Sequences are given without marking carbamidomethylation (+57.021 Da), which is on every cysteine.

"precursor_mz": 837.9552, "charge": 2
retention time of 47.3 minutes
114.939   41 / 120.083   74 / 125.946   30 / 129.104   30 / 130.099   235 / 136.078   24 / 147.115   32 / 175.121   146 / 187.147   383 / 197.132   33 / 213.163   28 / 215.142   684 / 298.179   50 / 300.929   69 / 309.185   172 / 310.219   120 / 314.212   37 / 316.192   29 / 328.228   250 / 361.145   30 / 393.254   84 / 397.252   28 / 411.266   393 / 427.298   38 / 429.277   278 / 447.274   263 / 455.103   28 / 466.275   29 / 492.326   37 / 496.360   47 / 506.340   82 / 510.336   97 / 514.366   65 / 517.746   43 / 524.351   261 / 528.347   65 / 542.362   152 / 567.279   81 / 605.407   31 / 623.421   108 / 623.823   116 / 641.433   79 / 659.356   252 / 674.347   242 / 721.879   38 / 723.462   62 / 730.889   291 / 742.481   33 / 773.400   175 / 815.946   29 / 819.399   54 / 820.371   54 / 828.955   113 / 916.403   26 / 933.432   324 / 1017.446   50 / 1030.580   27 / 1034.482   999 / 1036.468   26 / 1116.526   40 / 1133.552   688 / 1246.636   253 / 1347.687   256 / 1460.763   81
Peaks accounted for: {"y1": 175.121, "y4": 447.274, "y6": 659.356, "y7": 773.400, "y8": 933.432, "y9": 1034.482, "y9^2+": 517.746, "y10": 1133.552, "y10^2+": 567.279, "y11": 1246.636, "y11^2+": 623.823, "y12": 1347.687, "y12^2+": 674.347, "y13": 1460.763, "y13^2+": 730.889, "b2": 215.142, "b3": 328.228, "b4": 429.277, "b5": 542.362, "b6": 641.433, "b7": 742.481, "y8-NH3": 916.403, "y10-NH3": 1116.526, "y13-H2O^2+": 721.879, "b2-H2O": 197.132, "b3-H2O": 310.219, "b4-H2O": 411.266, "b5-H2O": 524.351, "b6-H2O": 623.421, "a2": 187.147, "a5": 514.366, "parent-H2O^2+": 828.955, "int(LV)": 213.163, "int(TLV)": 314.212, "int(LTLV)": 427.298}
Candidate sequences:
1) TLLTLVTCNPDGSKR | 0.99
Formula: C70H123N21O24S | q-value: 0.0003 | Observed mass: 1673.896 Da

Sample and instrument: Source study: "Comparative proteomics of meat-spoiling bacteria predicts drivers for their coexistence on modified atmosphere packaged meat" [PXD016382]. Sample conditions: material: bacterial cells; medium: meat simulation medium; time: exponential growth phase. Peptides were produced with trypsin as the protease. Instrument: Q Exactive HF-X, HCD.